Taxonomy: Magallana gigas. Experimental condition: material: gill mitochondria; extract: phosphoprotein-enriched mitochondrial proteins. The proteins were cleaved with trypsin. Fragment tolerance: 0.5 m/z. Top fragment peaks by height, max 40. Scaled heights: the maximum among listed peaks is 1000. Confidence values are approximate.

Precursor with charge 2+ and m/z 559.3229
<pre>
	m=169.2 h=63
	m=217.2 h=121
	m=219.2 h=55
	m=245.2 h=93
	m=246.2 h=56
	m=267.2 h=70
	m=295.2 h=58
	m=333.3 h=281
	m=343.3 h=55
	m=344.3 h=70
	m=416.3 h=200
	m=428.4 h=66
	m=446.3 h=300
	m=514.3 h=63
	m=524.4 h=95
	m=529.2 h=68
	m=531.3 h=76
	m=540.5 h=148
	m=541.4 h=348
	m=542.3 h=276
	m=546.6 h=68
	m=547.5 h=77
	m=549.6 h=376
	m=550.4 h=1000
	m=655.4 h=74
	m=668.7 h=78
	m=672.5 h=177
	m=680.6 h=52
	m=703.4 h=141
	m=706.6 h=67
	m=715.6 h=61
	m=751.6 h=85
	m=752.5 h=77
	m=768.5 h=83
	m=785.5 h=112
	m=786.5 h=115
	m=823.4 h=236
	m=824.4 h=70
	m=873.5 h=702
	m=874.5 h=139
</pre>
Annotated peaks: y2 at 246.2, y3 at 333.3, y7 at 786.5, y8 at 873.5, b2 at 245.2, b7 at 785.5, b7-NH3 at 768.5, a2 at 217.2, a5 at 531.3, y4 or b4 at 446.3, b5-H2O or y5-H2O at 541.4, y6 or b6 at 672.5, p-H2O 2+ at 550.4, y8 isotope at 874.5
Assignment: LMSNILLSAR 0.99
Modified residues: none
Elemental formula: C48H88N14O14S
Calculated mass: 1116.6325 Da
Precursor error: -1.1 ppm
Backbone bonds with an ion: 4 of 9
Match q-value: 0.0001
Protein match: Estradiol 17-beta-dehydrogenase 12 (A0A8W8N477)
Protein positions: 301-310
Species: Magallana gigas
Measured neutral mass: 1116.631 Da
Order not shown by the fragments: L1-M2, N4-L7, A9-R10